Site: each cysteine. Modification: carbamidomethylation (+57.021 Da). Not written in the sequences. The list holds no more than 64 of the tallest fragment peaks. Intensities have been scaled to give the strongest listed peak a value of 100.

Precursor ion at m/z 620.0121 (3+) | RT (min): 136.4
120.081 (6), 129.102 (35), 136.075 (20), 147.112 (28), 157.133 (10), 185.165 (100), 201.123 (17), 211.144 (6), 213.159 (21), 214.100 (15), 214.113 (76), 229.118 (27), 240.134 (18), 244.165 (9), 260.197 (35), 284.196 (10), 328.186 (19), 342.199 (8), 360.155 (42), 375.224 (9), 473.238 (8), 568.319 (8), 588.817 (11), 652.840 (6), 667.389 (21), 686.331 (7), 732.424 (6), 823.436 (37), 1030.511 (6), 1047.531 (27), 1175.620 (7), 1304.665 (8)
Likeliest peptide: LVDLIEKGEELPFDLK
Assignment confidence: 0.99
Modifications: none | Molecular formula: C86H140N18O27 | Error: +0.5 ppm | Explained intensity: 69% | Observed mass: 1857.014 Da | Order taken from the database: L1-V2, G8-E10, L11-F13
What each peak is: 147.112 (y1), 260.197 (y2), 375.224 (y3), 732.424 (y6), 1047.531 (y9), 1175.620 (y10), 1304.665 (y11), 652.840 (y11++), 823.436 (y14++), 213.159 (b2), 328.186 (b3), 129.102 (y1-H2O), 1030.511 (y9-NH3), 185.165 (a2), 201.123 (internal DL-CO), 211.144 (internal LP), 229.118 (internal DL), 342.199 (internal DLI), 360.155 (internal PFD), 473.238 (internal LPFD), 120.081 (immonium F)

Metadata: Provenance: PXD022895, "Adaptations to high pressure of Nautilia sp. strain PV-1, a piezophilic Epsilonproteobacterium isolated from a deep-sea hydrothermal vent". Source species: Nautilia sp. PV-1. Experimental condition: strain: PV-1; material: cells; genome: NZ_CP026530. Digestion was done with trypsin. Tandem mass spectra were obtained on Q Exactive HF.